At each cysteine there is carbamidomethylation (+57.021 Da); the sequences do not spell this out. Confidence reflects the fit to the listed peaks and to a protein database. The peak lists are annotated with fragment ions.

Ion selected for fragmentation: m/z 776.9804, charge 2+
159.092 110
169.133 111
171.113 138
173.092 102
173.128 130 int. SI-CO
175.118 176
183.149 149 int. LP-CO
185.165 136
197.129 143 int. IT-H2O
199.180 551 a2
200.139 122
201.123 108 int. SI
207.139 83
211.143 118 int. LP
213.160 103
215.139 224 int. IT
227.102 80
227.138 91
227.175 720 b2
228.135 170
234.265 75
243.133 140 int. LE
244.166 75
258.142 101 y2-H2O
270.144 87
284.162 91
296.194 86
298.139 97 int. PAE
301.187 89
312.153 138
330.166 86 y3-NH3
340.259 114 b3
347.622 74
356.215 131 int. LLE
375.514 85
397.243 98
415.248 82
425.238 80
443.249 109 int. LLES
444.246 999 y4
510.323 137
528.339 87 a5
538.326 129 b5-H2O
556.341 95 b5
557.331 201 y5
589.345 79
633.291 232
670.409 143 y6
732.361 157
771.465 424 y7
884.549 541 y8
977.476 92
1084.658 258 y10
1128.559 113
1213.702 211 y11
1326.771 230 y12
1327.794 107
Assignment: LLLESIITLLPAEK (confident)
PTMs: none | Theoretical neutral mass: 1551.9487 Da | Precursor mass error: -1.6 ppm | Bonds covered: 9 of 13 | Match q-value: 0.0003 | Measured neutral mass: 1551.946 Da | Order taken from the database: P11-K14

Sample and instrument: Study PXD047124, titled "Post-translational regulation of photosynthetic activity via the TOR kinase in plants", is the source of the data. The analysed material came from Nicotiana benthamiana. Sample details: material: leaf; treatment: biotin labelling; extract: streptavidin enrichment of biotinylated proteins. Proteins were digested with trypsin. Acquisition: HCD on Q Exactive.